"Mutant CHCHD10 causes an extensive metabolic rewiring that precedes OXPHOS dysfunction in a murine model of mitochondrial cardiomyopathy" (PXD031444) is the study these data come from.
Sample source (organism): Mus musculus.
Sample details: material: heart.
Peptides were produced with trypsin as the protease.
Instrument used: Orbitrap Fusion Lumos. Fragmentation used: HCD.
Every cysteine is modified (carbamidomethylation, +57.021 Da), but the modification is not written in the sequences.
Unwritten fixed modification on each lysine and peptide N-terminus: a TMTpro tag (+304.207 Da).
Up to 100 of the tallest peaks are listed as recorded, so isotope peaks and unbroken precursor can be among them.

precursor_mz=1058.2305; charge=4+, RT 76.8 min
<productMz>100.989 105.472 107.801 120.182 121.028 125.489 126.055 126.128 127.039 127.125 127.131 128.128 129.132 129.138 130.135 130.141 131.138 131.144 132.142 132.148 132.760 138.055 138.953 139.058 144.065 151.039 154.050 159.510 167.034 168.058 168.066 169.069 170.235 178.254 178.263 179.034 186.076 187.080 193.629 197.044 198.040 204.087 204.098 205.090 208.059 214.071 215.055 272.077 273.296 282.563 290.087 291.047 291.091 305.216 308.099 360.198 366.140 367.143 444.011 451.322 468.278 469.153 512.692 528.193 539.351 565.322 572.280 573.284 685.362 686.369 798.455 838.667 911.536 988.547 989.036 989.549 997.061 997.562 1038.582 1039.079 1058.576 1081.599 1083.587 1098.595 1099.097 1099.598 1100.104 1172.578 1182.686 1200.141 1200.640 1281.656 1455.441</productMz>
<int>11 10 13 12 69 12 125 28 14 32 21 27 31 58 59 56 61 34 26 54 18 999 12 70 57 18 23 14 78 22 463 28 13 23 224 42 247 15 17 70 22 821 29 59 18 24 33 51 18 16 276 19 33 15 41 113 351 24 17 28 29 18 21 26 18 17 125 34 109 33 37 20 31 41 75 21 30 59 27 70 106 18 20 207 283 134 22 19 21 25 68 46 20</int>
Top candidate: YTGNASALLILPDQGR with an N-glycan of about 2237 Da, composition not settled
Estimated confidence: strong
Matched peaks: HexNAc fragment (138.055); HexNAc (204.087); HexNAc-2H2O (168.066); HexHexNAc (366.140); Y1^2+ isotope (1099.097); NeuGc-H2O (290.087); HexNAc-H2O (186.076); Y1^2+ (1098.595); Y1^2+ 2nd isotope (1099.598); y5 (572.280); y3 (360.198); y6 (685.362); HexNAc fragment isotope (139.058); Y2^2+ isotope (1200.640); reporter ion (131.138); reporter ion (130.135); HexNAc isotope (205.090); Y0^2+ isotope (997.562); reporter ion (129.138); HexNAc fragment (144.065); reporter ion (130.141); reporter ion (132.148); NeuGc (308.099); y7 (798.455); y5 isotope (573.284); reporter ion (131.144); NeuGc-H2O isotope (291.091); y6 isotope (686.369); reporter ion (127.125); reporter ion (129.132); y8 (911.536); Y0^2+ (997.061); b1 (468.278); HexNAc-2H2O isotope (169.069); reporter ion (126.128); reporter ion (128.128); Hex2HexNAc (528.193); reporter ion (132.142); Y2^2+ (1200.141); HexHexNAc isotope (367.143); Y1^2+ 3rd isotope (1100.104); reporter ion (127.131); y11 (1182.686); HexNAc-H2O isotope (187.080); cleaved tag (305.216)